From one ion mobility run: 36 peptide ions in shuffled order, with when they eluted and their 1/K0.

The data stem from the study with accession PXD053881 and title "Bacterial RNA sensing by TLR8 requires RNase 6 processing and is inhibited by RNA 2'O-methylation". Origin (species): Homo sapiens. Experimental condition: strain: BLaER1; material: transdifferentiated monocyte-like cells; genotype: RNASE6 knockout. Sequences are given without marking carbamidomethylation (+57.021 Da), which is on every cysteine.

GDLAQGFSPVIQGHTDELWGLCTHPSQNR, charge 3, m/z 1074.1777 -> 1/K0 1.188, RT 75.4 min
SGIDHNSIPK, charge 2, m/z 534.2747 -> 1/K0 0.867, RT 9.6 min
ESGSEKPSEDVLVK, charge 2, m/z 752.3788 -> 1/K0 1.016, RT 16.5 min
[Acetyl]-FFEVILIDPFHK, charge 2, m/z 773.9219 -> 1/K0 1.072, RT 95.3 min
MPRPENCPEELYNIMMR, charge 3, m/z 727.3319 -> 1/K0 0.883, RT 71.9 min
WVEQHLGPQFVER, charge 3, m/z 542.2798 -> 1/K0 0.812, RT 47.7 min
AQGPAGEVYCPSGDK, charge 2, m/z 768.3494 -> 1/K0 0.993, RT 21.6 min
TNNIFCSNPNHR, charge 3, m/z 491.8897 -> 1/K0 0.771, RT 15.0 min
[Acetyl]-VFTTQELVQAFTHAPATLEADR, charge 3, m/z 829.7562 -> 1/K0 0.963, RT 92.7 min
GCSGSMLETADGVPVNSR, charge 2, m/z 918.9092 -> 1/K0 1.075, RT 42.4 min
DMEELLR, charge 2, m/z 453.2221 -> 1/K0 0.789, RT 50.0 min
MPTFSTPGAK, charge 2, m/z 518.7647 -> 1/K0 0.844, RT 33.0 min
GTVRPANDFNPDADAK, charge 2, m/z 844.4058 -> 1/K0 1.059, RT 19.6 min
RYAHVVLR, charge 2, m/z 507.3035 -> 1/K0 0.870, RT 7.6 min
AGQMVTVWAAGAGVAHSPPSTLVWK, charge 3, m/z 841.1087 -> 1/K0 0.947, RT 76.9 min
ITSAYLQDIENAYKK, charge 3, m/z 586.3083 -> 1/K0 0.839, RT 64.4 min
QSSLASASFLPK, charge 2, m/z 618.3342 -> 1/K0 0.946, RT 52.2 min
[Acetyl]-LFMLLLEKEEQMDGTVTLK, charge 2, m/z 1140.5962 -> 1/K0 1.347, RT 94.3 min
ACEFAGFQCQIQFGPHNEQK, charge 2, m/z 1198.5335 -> 1/K0 1.294, RT 63.2 min
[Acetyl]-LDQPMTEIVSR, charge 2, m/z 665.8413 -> 1/K0 0.943, RT 61.9 min
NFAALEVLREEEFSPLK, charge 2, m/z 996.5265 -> 1/K0 1.223, RT 81.8 min
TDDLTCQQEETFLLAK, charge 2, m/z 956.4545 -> 1/K0 1.142, RT 66.8 min
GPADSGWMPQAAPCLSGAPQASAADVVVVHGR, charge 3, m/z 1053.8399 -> 1/K0 1.090, RT 73.5 min
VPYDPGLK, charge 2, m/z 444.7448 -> 1/K0 0.803, RT 24.8 min
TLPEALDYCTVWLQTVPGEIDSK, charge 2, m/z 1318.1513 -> 1/K0 1.351, RT 87.9 min
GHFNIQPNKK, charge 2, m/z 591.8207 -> 1/K0 0.903, RT 7.0 min
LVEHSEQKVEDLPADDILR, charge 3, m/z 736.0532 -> 1/K0 0.913, RT 47.8 min
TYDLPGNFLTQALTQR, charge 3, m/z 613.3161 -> 1/K0 0.823, RT 85.7 min
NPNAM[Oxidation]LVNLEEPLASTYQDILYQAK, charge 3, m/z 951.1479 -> 1/K0 1.027, RT 89.0 min
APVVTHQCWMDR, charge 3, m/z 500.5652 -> 1/K0 0.765, RT 28.5 min
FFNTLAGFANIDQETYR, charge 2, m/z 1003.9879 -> 1/K0 1.151, RT 82.1 min
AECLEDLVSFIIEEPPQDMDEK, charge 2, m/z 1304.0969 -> 1/K0 1.317, RT 92.6 min
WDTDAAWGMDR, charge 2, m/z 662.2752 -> 1/K0 0.908, RT 56.8 min
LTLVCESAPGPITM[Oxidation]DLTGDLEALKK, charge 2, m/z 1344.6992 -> 1/K0 1.383, RT 83.3 min
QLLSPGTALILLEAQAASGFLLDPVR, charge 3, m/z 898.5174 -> 1/K0 1.146, RT 95.3 min
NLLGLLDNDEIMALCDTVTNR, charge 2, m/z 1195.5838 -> 1/K0 1.282, RT 92.2 min